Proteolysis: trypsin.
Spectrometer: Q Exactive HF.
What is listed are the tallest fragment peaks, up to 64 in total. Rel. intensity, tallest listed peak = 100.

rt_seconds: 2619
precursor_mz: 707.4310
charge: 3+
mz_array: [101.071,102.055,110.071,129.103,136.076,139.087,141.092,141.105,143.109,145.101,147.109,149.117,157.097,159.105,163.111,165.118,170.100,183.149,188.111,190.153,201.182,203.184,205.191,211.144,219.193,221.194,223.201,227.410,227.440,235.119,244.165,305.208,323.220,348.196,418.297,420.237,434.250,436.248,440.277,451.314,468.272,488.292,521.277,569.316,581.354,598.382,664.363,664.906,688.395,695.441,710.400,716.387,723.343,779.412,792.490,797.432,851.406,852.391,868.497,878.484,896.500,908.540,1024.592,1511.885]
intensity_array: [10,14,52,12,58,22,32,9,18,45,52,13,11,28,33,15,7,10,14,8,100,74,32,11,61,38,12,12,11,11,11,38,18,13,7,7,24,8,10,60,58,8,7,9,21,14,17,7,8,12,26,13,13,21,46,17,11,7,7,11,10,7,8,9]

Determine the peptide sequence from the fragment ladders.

The precursor has m/z 707.4310 and charge 3+, which gives a neutral mass of 2119.271 Da.

In the y series, reading runs from the C-terminus and begins at water plus a proton (19.018):
y1 451.314: +432.296 = K(+304.21)
y3 695.441: +244.127 = tentatively F + P, or L/I + M, order unknown
y4 792.490: +97.049 = P
Intact peptide (MH+) less the final y ion: 1327.79 = a gap that this step does not resolve

b series from the N-terminal end, starting value H+ (1.007):
b1 468.272: +467.265 = Y with the terminal +304.21
b2 581.354: +113.082 = L/I
b3 710.400: +129.046 = E
b4 797.432: +87.032 = S
b5 896.500: +99.068 = V

Between the cleavages of b 896.500 and y 792.490, by the precursor mass: 432.30 = K(+304.21)

What the steps support is (itraq8)-YLESVK(itraq8)P[244.127]K(itraq8); they leave the rest open. L stands for leucine or isoleucine, which have the same mass.

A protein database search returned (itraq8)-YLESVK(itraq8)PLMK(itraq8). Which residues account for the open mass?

LM accounts for the 244.127 gap (calc. 244.125).
Whole peptide: calculated 2119.284 Da, measured 2119.271.

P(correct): 0.99
What each peak is:
* 102.06 = Imm-E
* 136.08 = Imm-Y
* 440.28 = a_1
* 451.31 = y_1
* 468.27 = b_1
* 581.35 = b_2
* 664.91 = b_6^2
* 695.44 = y_3
* 710.40 = b_3
* 779.41 = b_4-18
* 792.49 = y_4
* 797.43 = b_4
* 878.48 = b_5-18
* 896.50 = b_5